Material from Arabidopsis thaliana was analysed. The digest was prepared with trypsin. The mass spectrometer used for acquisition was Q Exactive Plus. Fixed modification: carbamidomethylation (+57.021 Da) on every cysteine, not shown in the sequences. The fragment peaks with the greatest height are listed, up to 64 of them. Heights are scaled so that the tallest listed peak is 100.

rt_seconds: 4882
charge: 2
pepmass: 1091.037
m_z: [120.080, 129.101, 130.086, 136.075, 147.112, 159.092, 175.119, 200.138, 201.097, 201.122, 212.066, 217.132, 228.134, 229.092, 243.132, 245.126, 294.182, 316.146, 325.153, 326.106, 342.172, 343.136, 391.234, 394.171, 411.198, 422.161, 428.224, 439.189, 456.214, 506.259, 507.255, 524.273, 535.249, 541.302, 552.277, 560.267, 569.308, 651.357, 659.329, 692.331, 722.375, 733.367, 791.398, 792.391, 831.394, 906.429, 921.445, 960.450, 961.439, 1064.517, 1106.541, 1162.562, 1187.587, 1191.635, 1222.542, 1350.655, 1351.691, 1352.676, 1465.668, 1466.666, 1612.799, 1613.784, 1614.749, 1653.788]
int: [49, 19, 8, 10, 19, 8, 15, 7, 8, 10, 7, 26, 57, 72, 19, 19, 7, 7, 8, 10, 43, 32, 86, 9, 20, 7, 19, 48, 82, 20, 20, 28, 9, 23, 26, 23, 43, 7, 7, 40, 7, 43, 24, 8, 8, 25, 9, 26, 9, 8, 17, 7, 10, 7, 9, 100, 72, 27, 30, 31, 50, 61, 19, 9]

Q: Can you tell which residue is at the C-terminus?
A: Residue: lysine (K).

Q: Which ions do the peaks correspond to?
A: 120.080 imm F, 129.101 y1-H2O, 130.086 y1-NH3, 147.112 y1, 159.092 imm W, 200.138 a2, 201.097 internal NN-CO, 201.122 internal SL, 217.132 internal PF-CO, 228.134 b2, 229.092 internal NN, 245.126 internal PF, 294.182 y2, 316.146 internal SLD, 325.153 b3-NH3, 342.172 b3, 343.136 internal NNN, 391.234 y3, 428.224 a4, 439.189 b4-NH3, 456.214 b4, 506.259 y4, 541.302 a5, 552.277 b5-NH3, 560.267 internal PFSLD, 569.308 b5, 692.331 y5, 733.367 y12++, 791.398 y6, 831.394 b7, 906.429 y7, 1106.541 y9, 1162.562 b10, 1350.655 y11, 1465.668 y12, 1466.666 y12 M+1, 1612.799 y13

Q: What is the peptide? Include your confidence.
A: INNNIFDPFSLDVWDPFK [very strong, 99%]

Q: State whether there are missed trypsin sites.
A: There are none.